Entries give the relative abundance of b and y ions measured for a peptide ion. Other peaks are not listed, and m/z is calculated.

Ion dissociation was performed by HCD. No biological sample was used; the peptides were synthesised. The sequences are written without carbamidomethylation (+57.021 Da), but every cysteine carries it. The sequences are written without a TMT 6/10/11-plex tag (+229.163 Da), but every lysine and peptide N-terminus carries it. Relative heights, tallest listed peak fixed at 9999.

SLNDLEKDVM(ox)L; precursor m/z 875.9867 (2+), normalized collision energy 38
687.387 <9999>(b8^2+) 659.356 <4599>(b4) 736.922 <2500>(b9^2+)
317.202 <2300>(b1) 430.286 <1200>(b2) 901.483 <1200>(b6)
629.874 <1000>(b7^2+) 544.329 <900>(b3) 772.440 <700>(b5)
810.439 <300>(b10^2+) 850.491 <300>(y5) 279.137 <200>(y2)
1092.617 <200>(y7) 979.533 <100>(y6) 1373.768 <100>(b8)

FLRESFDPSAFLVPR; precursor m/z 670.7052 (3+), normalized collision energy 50
562.801 <9999>(b7^2+) 377.239 <6098>(b1) 272.172 <6000>(y2)
175.119 <5800>(y1) 490.323 <3300>(b2) 886.515 <3300>(y8)
1124.594 <2300>(b7) 323.716 <1300>(b3^2+) 371.240 <1200>(y3)
484.324 <1200>(y4) 654.843 <1100>(b9^2+) 789.462 <1100>(y7)
631.393 <900>(y5) 611.327 <800>(b8^2+) 702.430 <800>(y6)
431.753 <600>(b5^2+) 388.237 <500>(b4^2+) 505.287 <500>(b6^2+)
690.361 <300>(b10^2+) 862.498 <200>(b5) 1009.567 <200>(b6)
646.424 <100>(b3) 775.466 <100>(b4)

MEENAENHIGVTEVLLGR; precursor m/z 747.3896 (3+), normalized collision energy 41
943.557 <9999>(y9) 1047.461 <5966>(b7) 933.419 <5790>(b6)
733.339 <5263>(b4) 804.376 <3684>(b5) 619.296 <3332>(b3)
1056.641 <3156>(y10) 175.119 <2632>(y1) 361.211 <2106>(b1)
490.253 <2106>(b2) 557.377 <2106>(y5) 592.764 <1930>(b8^2+)
787.467 <1930>(y7) 686.420 <1053>(y6) 232.140 <877>(y2)
345.224 <877>(y3) 886.536 <877>(y8) 677.817 <702>(b10^2+)
458.309 <526>(y4) 649.306 <351>(b9^2+) 1193.700 <351>(y11)
727.351 <175>(b11^2+)

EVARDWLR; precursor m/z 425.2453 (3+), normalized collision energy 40
175.119 <9999>(y1) 359.213 <5097>(b1) 400.727 <5097>(b5^2+)
474.282 <3899>(y3) 458.281 <3798>(b2) 589.309 <2199>(y4)
288.203 <1999>(y2) 529.318 <1400>(b3) 343.213 <700>(b4^2+)
493.766 <500>(b6^2+) 408.727 <400>(y6^2+) 550.309 <300>(b7^2+)
915.516 <300>(y7) 373.209 <200>(y5^2+)

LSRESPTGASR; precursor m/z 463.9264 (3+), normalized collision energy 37
588.310 <9999>(y6) 175.119 <9198>(y1) 491.257 <6298>(y5)
529.296 <5698>(b8^2+) 390.210 <5000>(y4) 564.814 <4599>(b9^2+)
675.342 <4499>(y7) 608.330 <4099>(b10^2+) 804.385 <3100>(y8)
293.697 <2400>(b3^2+) 343.254 <2400>(b1) 430.286 <1899>(b2)
358.219 <1700>(b4^2+) 401.735 <1600>(b5^2+) 262.151 <1500>(y2)
294.659 <1500>(y6^2+) 500.785 <1100>(b7^2+) 524.263 <1000>(y10^2+)
333.188 <800>(y3)

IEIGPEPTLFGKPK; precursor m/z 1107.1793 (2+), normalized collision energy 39
472.297 <9999>(b2) 473.328 <6801>(y2) 585.381 <3401>(b3)
343.254 <3300>(b1) 642.402 <2500>(b4) 887.608 <2099>(y4)
868.498 <1899>(b6) 1345.861 <1899>(y8) 1034.676 <1400>(y5)
673.434 <1300>(y8^2+) 871.534 <900>(y12^2+) 871.019 <800>(b12^2+)
376.276 <700>(y1) 1628.978 <700>(y11) 830.586 <600>(y3)
1147.760 <600>(y6) 814.992 <500>(y11^2+) 1066.598 <500>(b8)
1179.682 <500>(b9) 1571.956 <500>(y10) 1326.751 <400>(b10)
1742.062 <300>(y12) 786.482 <200>(y10^2+) 936.056 <200>(y13^2+)
1248.808 <200>(y7) 1383.772 <200>(b11) 1474.903 <200>(y9)
1741.030 <200>(b12)

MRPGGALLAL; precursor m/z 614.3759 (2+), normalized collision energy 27
614.365 <9999>(b3) 548.829 <259>(b9^2+) 513.310 <173>(b8^2+)
203.139 <39>(y2) 456.768 <28>(b7^2+) 1025.613 <23>(b8)
912.529 <18>(b7) 132.102 <13>(y1) 517.312 <10>(b2)
316.223 <8>(y3) 711.440 <8>(y8) 799.445 <5>(b6)
361.211 <3>(b1) 400.226 <3>(b6^2+)

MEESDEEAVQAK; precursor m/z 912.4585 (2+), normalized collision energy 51
821.355 <9999>(b5) 361.211 <7402>(b1) 490.253 <6801>(b2)
619.296 <3601>(b3) 950.397 <3401>(b6) 376.276 <2800>(y1)
1079.440 <2099>(b7) 447.313 <1899>(y2) 706.328 <1200>(b4)
575.371 <600>(y3) 674.440 <300>(y4) 1150.477 <300>(b8)

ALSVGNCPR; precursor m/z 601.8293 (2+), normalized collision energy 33
301.207 <9999>(b1) 902.451 <6703>(y8) 789.367 <6479>(y7)
414.291 <6249>(b2) 931.487 <5000>(b7) 600.392 <4885>(b4)
771.456 <4885>(b6) 501.323 <4772>(b3) 272.172 <4545>(y2)
603.267 <3635>(y5) 657.413 <2842>(b5) 175.119 <2614>(y1)
702.335 <2046>(y6) 432.202 <682>(y3) 1028.540 <568>(b8)